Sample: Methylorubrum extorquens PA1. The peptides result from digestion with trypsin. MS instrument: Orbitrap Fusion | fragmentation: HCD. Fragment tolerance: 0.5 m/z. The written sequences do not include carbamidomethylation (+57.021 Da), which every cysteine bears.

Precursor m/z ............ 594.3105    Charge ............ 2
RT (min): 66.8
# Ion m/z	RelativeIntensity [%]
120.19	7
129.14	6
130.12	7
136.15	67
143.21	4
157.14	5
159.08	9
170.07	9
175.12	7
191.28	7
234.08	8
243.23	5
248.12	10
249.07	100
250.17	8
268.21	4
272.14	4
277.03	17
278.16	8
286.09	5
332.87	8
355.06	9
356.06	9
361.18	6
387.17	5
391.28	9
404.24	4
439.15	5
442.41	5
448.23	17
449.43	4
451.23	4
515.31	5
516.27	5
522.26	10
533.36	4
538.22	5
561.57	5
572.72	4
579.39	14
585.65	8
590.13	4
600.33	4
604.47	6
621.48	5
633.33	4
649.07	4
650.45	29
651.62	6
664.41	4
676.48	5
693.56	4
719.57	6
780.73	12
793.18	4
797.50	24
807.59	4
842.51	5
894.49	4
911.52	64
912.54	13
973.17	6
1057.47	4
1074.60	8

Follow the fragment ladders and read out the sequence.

The precursor, m/z 594.3105 with charge state 2+, has neutral mass 1186.606 Da.

In the y series, reading runs from the C-terminus and begins at water plus a proton (19.018):
y2 248.12: +229.10 = tentatively D + N, or K/Q + T, order unknown
y3 361.18: +113.06 = L/I
y4 448.23: +87.05 = S
y5 579.39: +131.16 = M
y6 650.45: +71.06 = A
y7 797.50: +147.05 = F
y8 911.52: +114.02 = N
y9 1074.60: +163.08 = Y
What is left from the last y ion to MH+: 113.01 = L/I

b fragments, read from the N-terminus, starting with one proton (1.007):
b2 277.03: +276.02 = tentatively E + F, or E + M(+15.99), or L/I + Y, order unknown
b3 391.28: +114.25 = N

These singly charged ions give only part of the sequence: LYNFAMSL[gap 229.10]. Mass does not tell L from I, so L stands for either.

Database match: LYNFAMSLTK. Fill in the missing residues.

229.10: TK, 229.143 by calculation
Total: 1186.606 Da calculated, 1186.606 Da from the precursor.

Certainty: very high, 99%
Peaks accounted for:
- 120.19: F immonium
- 129.14: y1-H2O
- 130.12: y1-NH3
- 136.15: Y immonium
- 248.12: y2
- 249.07: a2
- 277.03: b2
- 361.18: y3
- 391.28: b3
- 448.23: y4
- 579.39: y5
- 585.65: precursor-H2O++
- 633.33: y6-NH3
- 650.45: y6
- 651.62: y6 isotope
- 797.50: y7
- 894.49: y8-NH3
- 911.52: y8
- 912.54: y8 isotope
- 1074.60: y9